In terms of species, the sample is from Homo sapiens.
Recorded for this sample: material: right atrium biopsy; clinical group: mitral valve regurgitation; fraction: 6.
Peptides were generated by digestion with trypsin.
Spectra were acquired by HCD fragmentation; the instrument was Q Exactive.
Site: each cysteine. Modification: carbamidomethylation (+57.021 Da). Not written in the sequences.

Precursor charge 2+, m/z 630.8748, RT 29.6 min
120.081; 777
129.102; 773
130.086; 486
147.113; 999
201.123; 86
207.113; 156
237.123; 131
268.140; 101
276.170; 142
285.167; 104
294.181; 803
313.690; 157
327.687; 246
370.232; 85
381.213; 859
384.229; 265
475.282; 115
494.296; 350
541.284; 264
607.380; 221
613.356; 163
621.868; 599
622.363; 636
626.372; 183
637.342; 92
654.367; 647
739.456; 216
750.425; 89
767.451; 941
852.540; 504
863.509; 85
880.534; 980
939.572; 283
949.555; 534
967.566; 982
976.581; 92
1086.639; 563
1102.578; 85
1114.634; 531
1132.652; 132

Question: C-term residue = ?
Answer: Lysine (K)

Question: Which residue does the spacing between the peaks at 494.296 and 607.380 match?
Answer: The spacing comes out at 113.084. That corresponds to leucine or isoleucine (L/I), residue mass 113.084.

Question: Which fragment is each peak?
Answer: immonium F 120.08; y1-H2O 129.10; y1-NH3 130.09; y1 147.11; int(LS) 201.12; b2-NH3 268.14; y2-H2O 276.17; b2 285.17; y2 294.18; b5^2+ 327.69; y3 381.21; b6^2+ 384.23; b8-H2O^2+ 475.28; y4 494.30; b4 541.28; y5 607.38; parent-H2O^2+ 621.87; parent-NH3^2+ 622.36; a5 626.37; b5-NH3 637.34; b5 654.37; a6 739.46; b6-NH3 750.43; b6 767.45; a7 852.54; b7-NH3 863.51; b7 880.53; a8 939.57; b8-H2O 949.56; b8 967.57; y8 976.58; a9 1086.64; b9 1114.63

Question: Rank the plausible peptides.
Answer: QRQQILLSFK
Confidence: firm, 99%

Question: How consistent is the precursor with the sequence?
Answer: We calculate m/z 630.8748, so the error is 0.0 ppm.